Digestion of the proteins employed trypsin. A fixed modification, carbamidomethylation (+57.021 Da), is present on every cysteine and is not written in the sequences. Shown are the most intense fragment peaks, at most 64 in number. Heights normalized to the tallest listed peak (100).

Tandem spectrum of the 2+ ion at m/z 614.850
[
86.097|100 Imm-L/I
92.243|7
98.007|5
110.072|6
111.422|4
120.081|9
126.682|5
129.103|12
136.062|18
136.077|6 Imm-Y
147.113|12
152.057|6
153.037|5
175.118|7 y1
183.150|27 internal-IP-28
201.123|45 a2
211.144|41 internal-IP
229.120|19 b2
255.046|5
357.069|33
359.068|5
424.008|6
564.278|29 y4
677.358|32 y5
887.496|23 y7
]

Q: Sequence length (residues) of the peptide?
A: Length: 10 residues.

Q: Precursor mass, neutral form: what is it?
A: Take the m/z, subtract 1.00728, multiply what remains by 2, and you get 1227.685 Da.

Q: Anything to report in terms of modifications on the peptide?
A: None to report.

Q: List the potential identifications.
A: DLIPIIPYER [99%]

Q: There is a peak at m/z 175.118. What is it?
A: That's y1 at m/z 175.118, in other words the last residue (R), charge 1+.